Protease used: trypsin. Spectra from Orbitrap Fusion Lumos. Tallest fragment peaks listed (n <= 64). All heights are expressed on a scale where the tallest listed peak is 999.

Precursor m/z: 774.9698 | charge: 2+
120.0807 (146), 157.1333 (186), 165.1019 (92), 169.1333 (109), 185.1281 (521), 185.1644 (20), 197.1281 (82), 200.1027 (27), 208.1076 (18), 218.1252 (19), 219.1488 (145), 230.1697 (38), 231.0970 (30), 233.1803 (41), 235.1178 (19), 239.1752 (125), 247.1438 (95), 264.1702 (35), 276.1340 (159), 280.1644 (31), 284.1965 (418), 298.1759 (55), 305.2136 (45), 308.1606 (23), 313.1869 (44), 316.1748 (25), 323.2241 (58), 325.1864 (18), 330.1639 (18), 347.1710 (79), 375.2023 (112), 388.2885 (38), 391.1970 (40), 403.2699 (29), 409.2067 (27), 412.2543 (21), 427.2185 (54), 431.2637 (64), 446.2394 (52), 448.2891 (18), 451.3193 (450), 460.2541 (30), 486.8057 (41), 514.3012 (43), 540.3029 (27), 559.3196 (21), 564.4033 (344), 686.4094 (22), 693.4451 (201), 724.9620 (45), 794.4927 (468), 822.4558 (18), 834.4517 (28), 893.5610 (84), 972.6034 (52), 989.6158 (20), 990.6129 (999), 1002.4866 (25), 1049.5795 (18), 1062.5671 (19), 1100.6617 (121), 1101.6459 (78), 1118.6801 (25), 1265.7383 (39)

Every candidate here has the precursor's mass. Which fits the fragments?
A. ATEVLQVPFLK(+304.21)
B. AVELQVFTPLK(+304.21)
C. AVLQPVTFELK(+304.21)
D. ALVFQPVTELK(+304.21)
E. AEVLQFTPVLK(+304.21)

D, i.e. ALVFQPVTELK(+304.21).

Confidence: 99%
Identified fragments: {"120.0807": "imm(F)", "157.1333": "a2", "169.1333": "internal PV-28", "185.1281": "b2", "197.1281": "internal PV", "219.1488": "internal VF-28", "231.0970": "internal TE", "247.1438": "internal VF", "276.1340": "internal FQ", "280.1644": "internal PVT-18", "284.1965": "b3", "298.1759": "internal PVT", "305.2136": "cleaved tag", "325.1864": "internal QPV", "330.1639": "internal VTE", "375.2023": "internal VFQ", "403.2699": "a4", "427.2185": "internal PVTE", "431.2637": "b4", "451.3193": "y1", "486.8057": "y6-18^2", "540.3029": "internal PVTEL", "559.3196": "b5", "564.4033": "y2", "693.4451": "y3", "794.4927": "y4", "893.5610": "y5", "972.6034": "y6-18", "990.6129": "y6", "1100.6617": "y7-18", "1101.6459": "y7-17", "1118.6801": "y7", "1265.7383": "y8"}